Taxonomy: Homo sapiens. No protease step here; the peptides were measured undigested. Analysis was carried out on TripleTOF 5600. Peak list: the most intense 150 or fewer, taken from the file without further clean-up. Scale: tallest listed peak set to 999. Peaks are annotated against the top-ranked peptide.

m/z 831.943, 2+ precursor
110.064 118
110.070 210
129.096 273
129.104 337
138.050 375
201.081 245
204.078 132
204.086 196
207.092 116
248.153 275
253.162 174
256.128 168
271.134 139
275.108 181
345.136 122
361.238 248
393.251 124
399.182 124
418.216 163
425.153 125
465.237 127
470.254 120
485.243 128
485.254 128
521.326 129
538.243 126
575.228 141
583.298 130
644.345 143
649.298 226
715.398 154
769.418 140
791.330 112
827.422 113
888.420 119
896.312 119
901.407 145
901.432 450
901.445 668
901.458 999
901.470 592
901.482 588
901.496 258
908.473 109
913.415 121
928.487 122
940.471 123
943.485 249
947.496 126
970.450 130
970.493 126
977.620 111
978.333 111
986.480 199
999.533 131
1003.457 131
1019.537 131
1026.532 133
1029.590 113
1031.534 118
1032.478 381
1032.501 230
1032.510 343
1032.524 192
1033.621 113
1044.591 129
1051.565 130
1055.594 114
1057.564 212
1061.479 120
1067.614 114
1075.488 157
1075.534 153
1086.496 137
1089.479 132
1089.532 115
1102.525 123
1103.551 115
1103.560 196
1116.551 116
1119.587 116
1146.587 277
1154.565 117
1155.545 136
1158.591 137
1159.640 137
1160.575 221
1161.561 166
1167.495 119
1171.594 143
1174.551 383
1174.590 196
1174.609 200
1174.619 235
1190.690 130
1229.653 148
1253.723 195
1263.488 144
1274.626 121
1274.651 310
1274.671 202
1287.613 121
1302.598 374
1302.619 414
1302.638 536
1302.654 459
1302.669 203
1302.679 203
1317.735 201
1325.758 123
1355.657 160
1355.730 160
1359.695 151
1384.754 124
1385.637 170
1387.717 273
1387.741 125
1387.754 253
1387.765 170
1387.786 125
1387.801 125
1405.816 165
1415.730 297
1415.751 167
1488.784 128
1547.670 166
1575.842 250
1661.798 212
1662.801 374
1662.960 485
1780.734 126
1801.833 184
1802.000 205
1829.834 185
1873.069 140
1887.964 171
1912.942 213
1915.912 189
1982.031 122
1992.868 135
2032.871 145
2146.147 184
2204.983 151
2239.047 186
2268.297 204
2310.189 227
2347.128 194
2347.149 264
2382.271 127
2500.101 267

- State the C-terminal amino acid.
  Residue: lysine (K).

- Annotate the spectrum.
  901.458: b8, 1302.619: b12, 1174.551: b11, 129.104: y1-18, 1274.651: a12, 1415.730: b13, 1146.587: a11, 248.153: y2, 1387.717: a13, 361.238: y3, 1032.501: b9, 1103.560: b10, 253.162: b2-17, 715.398: b6, 1075.534: a10, 644.345: b5, 769.418: b7-17, 1086.496: b10-17, 1019.537: y10, 1102.525: y11-18

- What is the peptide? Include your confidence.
    LRSWTAADMAAQITK (secure, 99%)

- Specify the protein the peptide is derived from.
  HLA class I histocompatibility antigen, A alpha chain (HLA-A, P04439), residues 154 to 168 (not unique: other genes encoding it, 1).